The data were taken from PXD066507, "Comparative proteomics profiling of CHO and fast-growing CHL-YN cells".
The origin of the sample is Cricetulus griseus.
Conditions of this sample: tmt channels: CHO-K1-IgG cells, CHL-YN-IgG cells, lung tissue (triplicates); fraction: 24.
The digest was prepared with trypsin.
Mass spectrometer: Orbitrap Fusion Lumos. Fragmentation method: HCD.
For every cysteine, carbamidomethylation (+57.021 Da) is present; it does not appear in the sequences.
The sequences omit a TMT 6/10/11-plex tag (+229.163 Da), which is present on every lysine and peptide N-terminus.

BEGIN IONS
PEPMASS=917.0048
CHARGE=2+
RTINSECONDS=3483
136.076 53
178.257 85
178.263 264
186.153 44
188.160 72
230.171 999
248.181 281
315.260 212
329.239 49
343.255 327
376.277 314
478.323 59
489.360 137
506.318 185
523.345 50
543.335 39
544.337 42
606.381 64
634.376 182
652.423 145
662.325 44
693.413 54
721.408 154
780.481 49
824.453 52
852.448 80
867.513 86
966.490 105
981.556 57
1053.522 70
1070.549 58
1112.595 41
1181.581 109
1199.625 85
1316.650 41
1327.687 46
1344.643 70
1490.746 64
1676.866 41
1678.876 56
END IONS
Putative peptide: LYQSMNSQYLK (very strong)
Elemental formula: C77[13C]8H135N17[15N]2O23S
Precursor error: +2.3 ppm
Explained intensity: 77%
Observed mass: 1831.995 Da
Order taken from the database: none
Labelled peaks: {"imm Y": 136.076, "tag ion": 230.171, "a_1": 315.260, "b_1": 343.255, "y_1": 376.277, "a_2": 478.323, "y_2": 489.360, "b_2": 506.318, "a_3": 606.381, "b_3": 634.376, "y_3": 652.423, "a_4": 693.413, "b_4": 721.408, "y_4": 780.481, "a_5": 824.453, "b_5": 852.448, "y_5": 867.513, "b_6": 966.490, "y_6": 981.556, "b_7": 1053.522, "y_7": 1112.595, "b_8": 1181.581, "y_8": 1199.625, "a_9": 1316.650, "y_9": 1327.687, "b_9": 1344.643, "y_10": 1490.746}